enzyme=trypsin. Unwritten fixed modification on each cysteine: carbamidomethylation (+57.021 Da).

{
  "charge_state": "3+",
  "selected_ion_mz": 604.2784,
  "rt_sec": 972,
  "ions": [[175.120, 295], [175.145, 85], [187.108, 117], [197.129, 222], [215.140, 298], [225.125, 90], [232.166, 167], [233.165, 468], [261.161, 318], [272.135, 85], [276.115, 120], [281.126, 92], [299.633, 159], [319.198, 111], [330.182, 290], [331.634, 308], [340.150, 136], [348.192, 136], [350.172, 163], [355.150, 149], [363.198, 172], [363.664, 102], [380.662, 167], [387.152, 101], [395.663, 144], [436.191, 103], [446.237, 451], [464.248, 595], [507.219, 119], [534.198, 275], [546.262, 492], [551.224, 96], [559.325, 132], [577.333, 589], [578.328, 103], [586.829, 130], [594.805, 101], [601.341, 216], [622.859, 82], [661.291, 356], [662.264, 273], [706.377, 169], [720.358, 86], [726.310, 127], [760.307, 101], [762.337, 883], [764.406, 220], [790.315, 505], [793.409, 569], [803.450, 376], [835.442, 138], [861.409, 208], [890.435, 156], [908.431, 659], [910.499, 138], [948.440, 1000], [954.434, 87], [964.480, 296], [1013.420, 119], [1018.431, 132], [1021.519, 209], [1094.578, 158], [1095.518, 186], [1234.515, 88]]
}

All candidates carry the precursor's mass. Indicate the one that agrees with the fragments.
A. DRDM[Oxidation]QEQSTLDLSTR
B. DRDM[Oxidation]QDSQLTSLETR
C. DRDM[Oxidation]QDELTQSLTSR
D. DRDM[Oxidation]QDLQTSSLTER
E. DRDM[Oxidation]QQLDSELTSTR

DRDM[Oxidation]QQLDSELTSTR, option E. How many b and y ions does each candidate match? 6 for A, 6 for B, 6 for C, 7 for D and 16 for E.

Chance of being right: 0.99
Annotation:
175.120,y1
363.198,y3
464.248,y4
577.333,y5
706.377,y6
793.409,y7
908.431,y8
1021.519,y9
272.135,b2
534.198,b4
662.264,b5
331.634,b5^2+
790.315,b6
395.663,b6^2+
1018.431,b8
1234.515,b10
446.237,y4-H2O
559.325,y5-H2O
890.435,y8-H2O
387.152,b6-NH3^2+
954.434,b8-CH4SO